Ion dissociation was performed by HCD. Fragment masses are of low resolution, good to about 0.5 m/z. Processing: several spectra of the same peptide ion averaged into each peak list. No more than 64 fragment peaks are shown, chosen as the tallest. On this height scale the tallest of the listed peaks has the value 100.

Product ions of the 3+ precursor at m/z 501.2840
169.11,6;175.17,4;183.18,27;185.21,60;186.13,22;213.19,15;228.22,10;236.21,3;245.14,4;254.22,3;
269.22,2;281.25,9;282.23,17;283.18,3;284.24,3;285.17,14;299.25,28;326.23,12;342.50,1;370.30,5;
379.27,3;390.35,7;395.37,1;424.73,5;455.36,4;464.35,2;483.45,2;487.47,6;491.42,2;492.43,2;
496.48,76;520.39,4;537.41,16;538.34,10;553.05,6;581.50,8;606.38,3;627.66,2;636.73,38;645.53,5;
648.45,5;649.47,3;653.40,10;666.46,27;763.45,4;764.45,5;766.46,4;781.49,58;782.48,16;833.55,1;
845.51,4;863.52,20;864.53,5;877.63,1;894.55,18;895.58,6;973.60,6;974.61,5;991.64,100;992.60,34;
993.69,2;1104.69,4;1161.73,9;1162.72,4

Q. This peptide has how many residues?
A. 13 residues long.

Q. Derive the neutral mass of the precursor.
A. 1500.830 Da, i.e. (m/z − 1.00728) × 3.

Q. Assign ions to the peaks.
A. y3 390.35 | y4 537.41 | y4^2 269.22 | y5 666.46 | y6 781.49 | y7 894.55 | y7^3 299.25 | y8 991.64 | y8^2 496.48 | y9 1104.69 | y9^2 553.05 | y10 1161.73 | y10^2 581.50 | y11^2 645.53 | b2 213.19 | y4-NH3 520.39 | y5-H2O 648.45 | y6-H2O 763.45 | y6-NH3 764.45 | y8-H2O 973.60 | y8-H2O^2 487.47 | a2 185.21 | a4 370.30 | y6 M+1 782.48 | y7 M+1 895.58 | y8 M+1 992.60 | y10 M+1 1162.72

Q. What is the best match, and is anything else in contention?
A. IVQGLPIDEFSRK
Certainty: 99%

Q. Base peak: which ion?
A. What appears at m/z 991.64 is y8, namely the last 8 residues (PIDEFSRK), charge 1+.

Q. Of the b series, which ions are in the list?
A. b2.